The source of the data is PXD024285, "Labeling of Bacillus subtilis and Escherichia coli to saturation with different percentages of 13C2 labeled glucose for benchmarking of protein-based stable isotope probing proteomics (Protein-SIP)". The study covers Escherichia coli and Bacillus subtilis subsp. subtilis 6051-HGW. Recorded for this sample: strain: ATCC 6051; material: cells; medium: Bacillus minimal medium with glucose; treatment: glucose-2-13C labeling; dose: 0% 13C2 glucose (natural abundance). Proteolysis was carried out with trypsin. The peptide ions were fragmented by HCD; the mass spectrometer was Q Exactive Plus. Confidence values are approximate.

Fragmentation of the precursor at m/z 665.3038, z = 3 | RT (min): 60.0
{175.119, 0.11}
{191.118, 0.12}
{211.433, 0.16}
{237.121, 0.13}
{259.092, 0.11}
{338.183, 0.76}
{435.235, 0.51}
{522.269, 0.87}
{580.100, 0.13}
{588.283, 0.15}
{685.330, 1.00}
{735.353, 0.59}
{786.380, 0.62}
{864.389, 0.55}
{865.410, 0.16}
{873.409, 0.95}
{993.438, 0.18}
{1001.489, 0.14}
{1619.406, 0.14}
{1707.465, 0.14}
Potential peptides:
1. KLC(+57.02)GEFEEQSTYSPYR (0.50)
2. KIC(+57.02)GEFEEQSTYSPYR (0.50)
The I/L forms fit the peaks equally well.
Explained peaks, taking the likeliest candidate: y1 175.12 | internal EE 259.09 | y2 338.18 | y3 435.24 | y4 522.27 | b5 588.28 | y5 685.33 | b6 735.35 | y6 786.38 | b7 864.39 | y7 873.41 | b8 993.44